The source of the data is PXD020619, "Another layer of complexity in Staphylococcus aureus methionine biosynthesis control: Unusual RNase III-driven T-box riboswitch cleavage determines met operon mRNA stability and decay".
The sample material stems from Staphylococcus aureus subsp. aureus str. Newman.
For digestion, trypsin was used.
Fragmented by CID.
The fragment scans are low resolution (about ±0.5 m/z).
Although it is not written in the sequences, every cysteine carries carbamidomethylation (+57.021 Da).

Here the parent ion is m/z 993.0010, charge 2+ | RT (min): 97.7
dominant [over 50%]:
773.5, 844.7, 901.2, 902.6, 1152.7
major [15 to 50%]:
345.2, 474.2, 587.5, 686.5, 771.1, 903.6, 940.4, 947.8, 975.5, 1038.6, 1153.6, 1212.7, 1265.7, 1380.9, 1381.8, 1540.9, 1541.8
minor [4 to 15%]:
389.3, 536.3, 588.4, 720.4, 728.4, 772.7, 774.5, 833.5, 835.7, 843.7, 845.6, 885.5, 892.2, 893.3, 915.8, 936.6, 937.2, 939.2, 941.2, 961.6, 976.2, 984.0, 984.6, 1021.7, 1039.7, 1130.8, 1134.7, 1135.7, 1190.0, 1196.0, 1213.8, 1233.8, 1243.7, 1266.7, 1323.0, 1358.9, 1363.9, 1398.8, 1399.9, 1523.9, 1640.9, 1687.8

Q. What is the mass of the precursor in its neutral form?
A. That works out to 1983.987 Da: (m/z − 1.00728) × 2.

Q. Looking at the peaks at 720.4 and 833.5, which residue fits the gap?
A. Measured gap 113.1 versus residue mass 113.1: a match to leucine or isoleucine (L/I).

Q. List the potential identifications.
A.
#1 IALFCDINK(+8)ESVIECR(+10)	near certain, 99%

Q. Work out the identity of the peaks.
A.
| m/z | ion |
|---|---|
| 345.2 | y2 |
| 474.2 | y3 |
| 686.5 | y5 |
| 773.5 | y6 |
| 902.6 | y7 |
| 1038.6 | y8 |
| 1152.7 | y9 |
| 1265.7 | y10 |
| 1380.9 | y11 |
| 1540.9 | y12 |
| 771.1 | y12++ |
| 1687.8 | y13 |
| 844.7 | y13++ |
| 936.6 | y15++ |
| 720.4 | b6 |
| 833.5 | b7 |
| 947.8 | b8 |
| 1212.7 | b10 |
| 1398.8 | b12 |
| 1640.9 | b14 |
| 885.5 | y7-NH3 |
| 1021.7 | y8-NH3 |
| 1134.7 | y9-H2O |
| 1363.9 | y11-NH3 |
| 1523.9 | y12-NH3 |
| 587.5 | y4 or b5-H2O |
| 892.2 | y14-H2O++ or b15-H2O++ |
| 901.2 | y14++ or b15++ |
| 984.0 | precursor-H2O++ |
| 774.5 | y6 isotope |
| 903.6 | y7 isotope |
| 1039.7 | y8 isotope |
| 1135.7 | y9-H2O isotope |
| 1153.6 | y9 isotope |
| 1213.8 | b10 isotope |
| 1266.7 | y10 isotope |
| 1399.9 | b12 isotope |
| 1541.8 | y12 isotope |

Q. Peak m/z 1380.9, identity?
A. What appears at m/z 1380.9 is y11, namely the last 11 residues (DINKESVIECR), charge 1+.